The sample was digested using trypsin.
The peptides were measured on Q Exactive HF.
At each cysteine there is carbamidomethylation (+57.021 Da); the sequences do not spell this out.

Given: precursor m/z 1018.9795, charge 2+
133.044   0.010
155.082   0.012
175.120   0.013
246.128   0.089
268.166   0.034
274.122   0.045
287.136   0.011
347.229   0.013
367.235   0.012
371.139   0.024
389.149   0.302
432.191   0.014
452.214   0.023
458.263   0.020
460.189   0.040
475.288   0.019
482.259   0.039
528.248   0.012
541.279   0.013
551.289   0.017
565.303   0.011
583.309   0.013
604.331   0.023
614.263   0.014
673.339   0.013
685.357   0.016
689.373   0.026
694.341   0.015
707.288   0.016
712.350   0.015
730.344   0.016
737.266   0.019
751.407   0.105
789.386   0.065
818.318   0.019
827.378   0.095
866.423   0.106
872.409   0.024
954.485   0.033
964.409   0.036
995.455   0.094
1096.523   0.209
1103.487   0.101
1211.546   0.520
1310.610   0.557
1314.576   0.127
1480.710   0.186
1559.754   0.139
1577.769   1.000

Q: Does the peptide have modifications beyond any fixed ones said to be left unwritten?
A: None to report.

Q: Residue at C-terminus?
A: Residue: lysine (K).

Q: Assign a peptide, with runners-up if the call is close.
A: CLDAPGIVDTEDFEQTVK, probability 99%

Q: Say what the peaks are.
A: 1577.769 [y14] | 1310.610 [y11] | 1211.546 [y10] | 389.149 [b3] | 1096.523 [y9] | 1480.710 [y13] | 1559.754 [y14-H2O] | 866.423 [y7] | 751.407 [y6] | 995.455 [y8] | 246.128 [a2] | 789.386 [y14^2+] | 274.122 [b2] | 460.189 [b4] | 482.259 [PGIVD internal] | 268.166 [PGI internal] | 371.139 [b3-H2O] | 604.331 [y5] | 458.263 [y4-NH3] | 475.288 [y4] | 712.350 [y12^2+] | 614.263 [b6] | 432.191 [a4] | 347.229 [y3] | 583.309 [PGIVDT internal] | 155.082 [PG internal] | 367.235 [PGIV internal] | 133.044 [a1]